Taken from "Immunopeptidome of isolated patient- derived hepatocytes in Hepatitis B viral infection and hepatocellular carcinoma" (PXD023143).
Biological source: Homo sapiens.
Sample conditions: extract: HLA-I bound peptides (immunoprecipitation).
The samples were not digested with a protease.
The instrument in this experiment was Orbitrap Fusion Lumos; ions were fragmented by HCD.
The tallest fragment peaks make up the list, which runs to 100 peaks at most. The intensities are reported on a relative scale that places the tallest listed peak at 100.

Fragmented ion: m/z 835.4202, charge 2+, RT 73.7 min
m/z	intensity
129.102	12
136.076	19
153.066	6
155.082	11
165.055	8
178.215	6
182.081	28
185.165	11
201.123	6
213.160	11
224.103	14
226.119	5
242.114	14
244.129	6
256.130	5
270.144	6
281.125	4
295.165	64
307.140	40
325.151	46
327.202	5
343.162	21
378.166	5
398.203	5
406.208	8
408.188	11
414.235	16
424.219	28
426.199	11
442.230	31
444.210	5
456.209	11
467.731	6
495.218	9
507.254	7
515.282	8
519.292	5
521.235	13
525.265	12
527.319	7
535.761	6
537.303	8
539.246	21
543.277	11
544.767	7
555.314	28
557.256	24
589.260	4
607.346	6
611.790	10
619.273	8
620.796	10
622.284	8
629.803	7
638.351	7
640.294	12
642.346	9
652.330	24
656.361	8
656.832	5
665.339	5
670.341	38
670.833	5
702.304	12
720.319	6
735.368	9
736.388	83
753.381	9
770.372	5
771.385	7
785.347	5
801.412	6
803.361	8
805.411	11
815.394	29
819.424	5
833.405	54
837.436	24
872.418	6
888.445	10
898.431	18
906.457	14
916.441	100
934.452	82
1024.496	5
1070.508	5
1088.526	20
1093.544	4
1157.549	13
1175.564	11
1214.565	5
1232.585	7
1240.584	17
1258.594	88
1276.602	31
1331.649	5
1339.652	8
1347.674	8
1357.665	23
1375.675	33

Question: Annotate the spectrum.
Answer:
y1	182.081
y2	295.165
y7	736.388
y8	837.436
b4	456.209
b5	557.256
b6	670.341
b7	833.405
b8	934.452
b8(2+)	467.731
b10	1088.526
b10(2+)	544.767
b11	1175.564
b12	1276.602
b13	1375.675
y8-18	819.424
y14-17(2+)	771.385
b5-18	539.246
b6-18	652.330
b7-18	815.394
b8-18	916.441
b9-18(2+)	507.254
b10-18	1070.508
b10-18(2+)	535.761
b11-18	1157.549
b12-18	1258.594
b12-18(2+)	629.803
b13-18	1357.665
a6	642.346
a7	805.411
a8	906.457
a13	1347.674
internal PG	155.082
internal VL-28	185.165
internal TV	201.123
internal VL	213.160
internal PGS-18	224.103
internal PGS	242.114
internal DK	244.129
internal TPG	256.130
internal TPGS	343.162
internal PGSTV	442.230
internal PGSTVL	555.314
imm. Y	136.076

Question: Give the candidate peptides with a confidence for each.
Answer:
1) [Gln->pyro-Glu]-QTDKTIYTPGSTVLY (almost certain)